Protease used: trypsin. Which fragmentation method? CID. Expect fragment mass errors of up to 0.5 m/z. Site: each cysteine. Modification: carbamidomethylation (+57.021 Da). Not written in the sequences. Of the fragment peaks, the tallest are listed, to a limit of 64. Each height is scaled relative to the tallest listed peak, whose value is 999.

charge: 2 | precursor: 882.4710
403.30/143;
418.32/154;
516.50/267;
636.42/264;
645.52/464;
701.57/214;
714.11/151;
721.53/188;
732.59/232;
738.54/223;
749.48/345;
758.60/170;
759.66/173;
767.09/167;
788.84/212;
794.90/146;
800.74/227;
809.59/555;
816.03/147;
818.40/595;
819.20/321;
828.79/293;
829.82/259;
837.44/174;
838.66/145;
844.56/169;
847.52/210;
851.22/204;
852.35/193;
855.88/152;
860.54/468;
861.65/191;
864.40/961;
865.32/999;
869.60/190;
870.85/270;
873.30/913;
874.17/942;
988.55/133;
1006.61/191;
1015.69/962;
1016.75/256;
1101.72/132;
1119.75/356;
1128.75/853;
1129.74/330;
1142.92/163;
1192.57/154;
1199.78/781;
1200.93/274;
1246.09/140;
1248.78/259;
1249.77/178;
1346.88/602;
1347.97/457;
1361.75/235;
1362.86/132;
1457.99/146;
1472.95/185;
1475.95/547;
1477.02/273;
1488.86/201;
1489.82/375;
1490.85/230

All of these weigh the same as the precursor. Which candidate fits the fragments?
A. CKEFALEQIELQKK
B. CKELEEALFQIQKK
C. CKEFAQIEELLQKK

Candidate A: CKEFALEQIELQKK. Matches among the b and y ions: 19 for A, 11 for B and 15 for C.

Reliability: very strong, 98%
Annotation: y3 (403.30), y4 (516.50), y5 (645.52), y6 (758.60), y8 (1015.69), y9 (1128.75), y10 (1199.78), y11 (1346.88), y12 (1475.95), y12^2 (738.54), b3 (418.32), b5 (636.42), b6 (749.48), b8 (1006.61), b9 (1119.75), b10 (1248.78), b11 (1361.75), b12 (1489.82), b13^2 (809.59), y7-NH3 (869.60), b6-NH3 (732.59), b7-H2O (860.54), b8-H2O (988.55), b9-H2O (1101.72), a6 (721.53), precursor-H2O^2 (873.30), b7-H2O 13C (861.65), y8 13C (1016.75), y9 13C (1129.74), y10 13C (1200.93), b10 13C (1249.77), y11 13C (1347.97), b11 13C (1362.86), y12 13C (1477.02), b12 13C (1490.85)